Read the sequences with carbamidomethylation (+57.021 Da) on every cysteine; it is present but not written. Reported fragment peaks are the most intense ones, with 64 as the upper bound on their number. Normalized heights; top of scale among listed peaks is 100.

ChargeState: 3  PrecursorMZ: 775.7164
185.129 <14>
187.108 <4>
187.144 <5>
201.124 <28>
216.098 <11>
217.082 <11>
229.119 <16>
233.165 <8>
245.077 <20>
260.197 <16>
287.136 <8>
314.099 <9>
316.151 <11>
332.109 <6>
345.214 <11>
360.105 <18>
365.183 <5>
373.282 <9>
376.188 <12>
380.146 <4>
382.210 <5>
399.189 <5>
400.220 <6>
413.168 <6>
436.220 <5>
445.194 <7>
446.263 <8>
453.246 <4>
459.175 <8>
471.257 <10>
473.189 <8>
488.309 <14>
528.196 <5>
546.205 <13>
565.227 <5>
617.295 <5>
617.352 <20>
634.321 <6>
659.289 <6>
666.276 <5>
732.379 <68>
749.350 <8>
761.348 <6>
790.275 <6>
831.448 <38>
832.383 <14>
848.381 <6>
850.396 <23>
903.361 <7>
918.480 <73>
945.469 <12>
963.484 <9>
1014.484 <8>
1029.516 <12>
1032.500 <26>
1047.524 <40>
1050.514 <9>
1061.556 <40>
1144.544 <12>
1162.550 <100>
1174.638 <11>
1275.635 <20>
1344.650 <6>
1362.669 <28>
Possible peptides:
#1 ALSQAYDTLSIDESVDEDIIK | 0.99
PTMs: none | Molecular formula: C100H161N23O40 | Mass error: +0.1 ppm | Matched intensity: 81% | Bond coverage: 17 of 20 | Protein's organism: Saccharomyces cerevisiae | Measured neutral mass: 2324.127 Da
Assigned peaks:
185.129 <14> b2
187.108 <4> SV internal
187.144 <5> y3²⁺
201.124 <28> LS internal
216.098 <11> SQ internal
217.082 <11> DT internal
229.119 <16> ID internal
233.165 <8> ?
245.077 <20> DE internal
260.197 <16> y2
287.136 <8> SQA internal
314.099 <9> DES-H2O internal
316.151 <11> SID internal
332.109 <6> DES internal
345.214 <11> ?
360.105 <18> DED internal
365.183 <5> ?
373.282 <9> y3
376.188 <12> ?
380.146 <4> YDT internal
382.210 <5> b4-H2O
399.189 <5> ?
400.220 <6> b4
413.168 <6> ?
436.220 <5> ?
445.194 <7> SIDE internal
446.263 <8> ?
453.246 <4> b5-H2O
459.175 <8> VDED internal
471.257 <10> b5
473.189 <8> DEDI internal
488.309 <14> y4
528.196 <5> ?
546.205 <13> ?
565.227 <5> ?
617.295 <5> b6-NH3
617.352 <20> y5
634.321 <6> b6
659.289 <6> ?
666.276 <5> ?
732.379 <68> y6
749.350 <8> b7
761.348 <6> ?
790.275 <6> ?
831.448 <38> y7
832.383 <14> b8-H2O
848.381 <6> ?
850.396 <23> b8
903.361 <7> ?
918.480 <73> y8
945.469 <12> b9-H2O
963.484 <9> b9
1014.484 <8> ?
1029.516 <12> y9-H2O
1032.500 <26> b10-H2O
1047.524 <40> y9
1050.514 <9> b10
1061.556 <40> ?
1144.544 <12> y10-H2O
1162.550 <100> y10
1174.638 <11> ?
1275.635 <20> y11
1344.650 <6> y12-H2O
1362.669 <28> y12

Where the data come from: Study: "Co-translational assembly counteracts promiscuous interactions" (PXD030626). In terms of species, the sample is from Saccharomyces cerevisiae. Conditions of this sample: material: affinity pull-down eluate. The protein sample was treated with trypsin for digestion. Recorded on Orbitrap Fusion Lumos. The peak lists were processed by MaxQuant, which moves fragments of known charge to their 1+ m/z.